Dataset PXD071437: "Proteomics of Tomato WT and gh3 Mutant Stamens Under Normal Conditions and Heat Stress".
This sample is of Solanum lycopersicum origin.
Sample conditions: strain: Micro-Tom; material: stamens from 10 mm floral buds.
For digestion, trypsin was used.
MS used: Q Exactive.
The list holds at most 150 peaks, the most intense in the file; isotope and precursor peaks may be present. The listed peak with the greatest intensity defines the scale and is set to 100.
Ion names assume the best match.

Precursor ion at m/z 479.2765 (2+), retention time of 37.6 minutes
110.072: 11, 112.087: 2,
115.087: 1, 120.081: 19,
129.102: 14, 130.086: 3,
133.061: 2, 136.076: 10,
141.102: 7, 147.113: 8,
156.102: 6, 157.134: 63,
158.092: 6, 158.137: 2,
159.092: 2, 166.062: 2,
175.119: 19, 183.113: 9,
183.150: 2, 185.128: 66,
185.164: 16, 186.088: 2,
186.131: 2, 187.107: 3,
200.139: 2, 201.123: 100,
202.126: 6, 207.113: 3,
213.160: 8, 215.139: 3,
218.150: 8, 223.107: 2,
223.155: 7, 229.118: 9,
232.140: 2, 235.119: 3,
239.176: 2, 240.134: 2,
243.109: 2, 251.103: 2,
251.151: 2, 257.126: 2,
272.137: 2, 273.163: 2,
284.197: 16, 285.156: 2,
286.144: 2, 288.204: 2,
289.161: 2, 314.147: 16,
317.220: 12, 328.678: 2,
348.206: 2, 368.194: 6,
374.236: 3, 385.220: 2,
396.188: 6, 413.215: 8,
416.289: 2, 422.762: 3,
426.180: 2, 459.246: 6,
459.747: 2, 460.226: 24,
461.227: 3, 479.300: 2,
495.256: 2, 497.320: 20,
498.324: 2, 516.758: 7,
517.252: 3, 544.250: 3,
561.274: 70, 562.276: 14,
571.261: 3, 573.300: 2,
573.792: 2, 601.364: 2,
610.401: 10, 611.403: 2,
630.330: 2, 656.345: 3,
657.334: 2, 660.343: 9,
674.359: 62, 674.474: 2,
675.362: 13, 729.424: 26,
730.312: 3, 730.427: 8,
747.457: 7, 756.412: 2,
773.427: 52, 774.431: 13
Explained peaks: 175.119 (y1) | 232.140 (y2) | 289.161 (y3) | 460.226 (y5) | 561.274 (y6) | 674.359 (y7) | 773.427 (y8) | 185.128 (b2) | 284.197 (b3) | 158.092 (y1-NH3) | 272.137 (y3-NH3) | 544.250 (y6-NH3) | 656.345 (y7-H2O) | 657.334 (y7-NH3) | 328.678 (y7-H2O++) | 157.134 (a2) | 185.164 (internal-IV-CO) | 213.160 (internal-IV) | 215.139 (internal-LT) | 112.087 (imm R-NH3) | 158.137 (a2 isotope) | 186.131 (b2 isotope) | 461.227 (y5 isotope) | 562.276 (y6 isotope) | 675.362 (y7 isotope) | 774.431 (y8 isotope)
Matches:
1. AIVLTGNGGR, probability 0.99
Mods: none
Molecular formula: C40H72N14O13
Calculated monoisotopic mass: 956.5403 Da
Bonds covered: 7 of 9
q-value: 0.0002
Source protein: Uncharacterized protein (A0A3Q7I313)
Protein positions: 51-60
Taxon: Solanum lycopersicum
Observed mass: 956.538 Da
Order taken from the database: A1-I2, G6-N7